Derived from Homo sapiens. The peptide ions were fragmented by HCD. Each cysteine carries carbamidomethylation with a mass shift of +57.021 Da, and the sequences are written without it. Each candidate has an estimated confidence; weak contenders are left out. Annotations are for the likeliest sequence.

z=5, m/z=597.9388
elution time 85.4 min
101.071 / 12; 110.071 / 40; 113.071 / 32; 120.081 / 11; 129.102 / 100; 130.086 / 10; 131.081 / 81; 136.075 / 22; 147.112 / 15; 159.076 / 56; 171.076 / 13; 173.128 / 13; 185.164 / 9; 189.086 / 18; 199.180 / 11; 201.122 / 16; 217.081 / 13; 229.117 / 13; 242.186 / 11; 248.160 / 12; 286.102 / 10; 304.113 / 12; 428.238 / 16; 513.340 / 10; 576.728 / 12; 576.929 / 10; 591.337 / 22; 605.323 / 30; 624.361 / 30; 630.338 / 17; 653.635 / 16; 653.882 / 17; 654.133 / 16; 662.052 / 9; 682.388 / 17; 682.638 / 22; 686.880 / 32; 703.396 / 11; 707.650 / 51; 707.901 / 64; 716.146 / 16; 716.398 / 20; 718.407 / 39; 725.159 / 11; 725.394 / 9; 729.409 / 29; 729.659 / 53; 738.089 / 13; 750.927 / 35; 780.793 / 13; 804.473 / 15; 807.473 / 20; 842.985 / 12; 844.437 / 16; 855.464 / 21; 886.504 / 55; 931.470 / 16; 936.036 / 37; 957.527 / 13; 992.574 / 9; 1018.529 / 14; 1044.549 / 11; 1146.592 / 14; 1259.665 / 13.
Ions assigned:
147.112  y(1)
248.160  y(2)
605.323  y(5)
718.407  y(6)
855.464  y(7)
428.238  y(7)^2+
1018.529  y(8)
1146.592  y(9)
1259.665  y(10)
630.338  y(10)^2+
750.927  y(12)^2+
842.985  y(14)^2+
886.504  y(15)^2+
591.337  y(15)^3+
936.036  y(16)^2+
624.361  y(16)^3+
992.574  y(17)^2+
662.052  y(17)^3+
738.089  y(19)^3+
780.793  y(20)^3+
804.473  y(21)^3+
159.076  b(2)
129.102  y(1)-18
130.086  y(1)-17
131.081  a(2)
171.076  ST-18 internal
173.128  SL-28 internal
189.086  ST internal
201.122  SL internal
217.081  TD internal
229.117  DL internal
242.186  LK internal
286.102  STD-18 internal
304.113  STD internal
101.071  imm(Q)
110.071  imm(H)
136.075  imm(Y)
Proposed sequence: ASTDSLAKDLIVSALKLIQYHLTQQTK - 0.99
Modifications: none
Elemental formula: C133H225N35O42
Calculated mass: 2984.6546 Da
Bond coverage: 17 of 26
Protein match: A-kinase anchor protein 4 (AKAP4, Q5JQC9)
Position in protein: 535-561
Protein's organism: Homo sapiens
Precursor neutral mass: 2984.658 Da
Stretches of unproven order: A1-S2, T3-L6, D9-L10, A14-L15, K16-L17, T23-Q25